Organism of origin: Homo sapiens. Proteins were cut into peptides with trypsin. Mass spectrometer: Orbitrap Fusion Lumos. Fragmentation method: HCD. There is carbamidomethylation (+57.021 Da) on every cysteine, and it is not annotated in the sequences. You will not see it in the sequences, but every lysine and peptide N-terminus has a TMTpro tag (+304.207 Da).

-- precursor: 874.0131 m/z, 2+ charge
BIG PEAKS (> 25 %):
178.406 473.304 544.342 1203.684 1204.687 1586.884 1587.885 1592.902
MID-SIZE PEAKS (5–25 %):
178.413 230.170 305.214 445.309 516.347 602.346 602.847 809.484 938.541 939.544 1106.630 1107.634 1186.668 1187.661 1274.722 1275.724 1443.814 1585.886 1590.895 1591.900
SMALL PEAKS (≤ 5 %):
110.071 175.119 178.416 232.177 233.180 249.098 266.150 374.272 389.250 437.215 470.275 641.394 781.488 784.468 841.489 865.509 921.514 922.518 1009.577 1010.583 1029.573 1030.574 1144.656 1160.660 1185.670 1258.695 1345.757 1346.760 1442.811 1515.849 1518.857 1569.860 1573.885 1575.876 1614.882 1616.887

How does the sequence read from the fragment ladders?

For the precursor at m/z 874.0131 in charge state 2+, the neutral mass is 1746.012 Da.

y series, read from the C-terminus, beginning at water plus a proton (19.018):
y1 175.119: +156.101 = R
y3 389.250: +214.131 = maybe L/I + T; order not shown
y ion 784.468: +395.218 = residues left unassigned
y ion 841.489: +57.021 = G
y ion 938.541: +97.052 = P
y ion 1009.577: +71.036 = A
y ion 1106.630: +97.053 = P
y ion 1203.684: +97.054 = P
y ion 1274.722: +71.038 = A
y ion 1345.757: +71.035 = A
The gap from the last y ion to the whole peptide (MH+) is 401.26, which corresponds to P with the terminal +304.21

Reading from the N-terminal end, the b series starts at a proton (1.007):
b2 473.304: +472.297 = maybe A + P, after taking off the terminal +304.21; order not shown
b3 544.342: +71.038 = A
b4 641.394: +97.052 = P
b6 809.484: +168.090 = maybe A + P; order not shown

That gives PAAPPAPG[395.218 Da][214.131 Da]R; these steps do not settle the rest.

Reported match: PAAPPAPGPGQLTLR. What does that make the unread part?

PGQL accounts for the 395.218 gap (calc. 395.217).
TL accounts for the 214.131 gap (calc. 214.132).
Whole peptide: calculated 1746.011 Da, measured 1746.012.

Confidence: confident, 99%
Labelled peaks: b3 = 544.342 | y12 = 1203.684 | b2 = 473.304 | a3 = 516.347 | y9 iso1 = 939.544 | y9 = 938.541 | cleaved tag = 305.214 | y11 = 1106.630 | b6 = 809.484 | a2 = 445.309 | y12++ = 602.346 | y12-NH3 = 1186.668 | y13 = 1274.722 | y1 = 175.119 | b4 = 641.394 | y9-NH3 = 921.514 | APP internal = 266.150 | y10 = 1009.577 | a1 = 374.272 | y14 = 1345.757 | y7 = 784.468 | y3 = 389.250 | a6 = 781.488 | y12-H2O = 1185.670 | PGPGQ internal = 437.215 | y8 = 841.489